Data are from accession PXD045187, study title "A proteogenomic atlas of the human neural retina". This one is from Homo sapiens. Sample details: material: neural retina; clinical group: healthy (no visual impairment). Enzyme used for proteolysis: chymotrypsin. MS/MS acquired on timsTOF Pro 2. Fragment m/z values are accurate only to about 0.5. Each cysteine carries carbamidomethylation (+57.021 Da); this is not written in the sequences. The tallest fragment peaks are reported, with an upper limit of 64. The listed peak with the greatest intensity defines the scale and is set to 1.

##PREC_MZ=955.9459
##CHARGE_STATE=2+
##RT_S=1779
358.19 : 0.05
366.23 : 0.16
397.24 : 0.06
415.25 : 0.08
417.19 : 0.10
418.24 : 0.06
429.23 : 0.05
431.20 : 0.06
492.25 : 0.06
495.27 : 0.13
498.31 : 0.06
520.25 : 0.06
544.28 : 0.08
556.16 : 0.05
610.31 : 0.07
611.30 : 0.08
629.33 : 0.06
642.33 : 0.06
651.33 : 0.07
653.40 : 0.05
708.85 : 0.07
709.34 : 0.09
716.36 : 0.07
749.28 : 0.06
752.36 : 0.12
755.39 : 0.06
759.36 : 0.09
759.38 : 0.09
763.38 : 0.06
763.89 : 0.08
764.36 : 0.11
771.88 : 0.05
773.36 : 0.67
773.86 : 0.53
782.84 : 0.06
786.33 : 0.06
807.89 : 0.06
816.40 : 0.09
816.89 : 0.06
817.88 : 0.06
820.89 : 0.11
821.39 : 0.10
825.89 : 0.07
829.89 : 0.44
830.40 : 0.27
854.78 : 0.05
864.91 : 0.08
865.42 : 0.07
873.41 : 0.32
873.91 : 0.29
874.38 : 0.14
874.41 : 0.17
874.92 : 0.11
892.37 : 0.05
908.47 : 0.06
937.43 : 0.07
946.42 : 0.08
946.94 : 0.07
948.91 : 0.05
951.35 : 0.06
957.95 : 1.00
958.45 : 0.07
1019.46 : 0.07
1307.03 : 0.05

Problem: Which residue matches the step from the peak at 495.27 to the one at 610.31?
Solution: The spacing comes out at 115.04. That corresponds to aspartate (D), residue mass 115.03.

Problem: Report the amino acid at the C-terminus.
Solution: Phenylalanine (F)

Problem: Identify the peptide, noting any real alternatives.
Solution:
1. EITAEDSQEKVADEISF (secure, 99%)

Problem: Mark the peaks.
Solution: {"y3": 366.23, "b4-H2O": 397.24, "b4": 415.25, "y4": 495.27, "b5": 544.28, "y5": 610.31, "y7-NH3": 763.38, "b14^2": 773.36, "b15^2": 829.89, "b16^2": 873.41, "b8": 874.41, "y8": 908.47, "parent-H2O^2": 946.94, "y9-H2O": 1019.46}

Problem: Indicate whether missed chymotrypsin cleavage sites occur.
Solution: None.

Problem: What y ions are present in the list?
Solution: y3, y4, y5 and y8.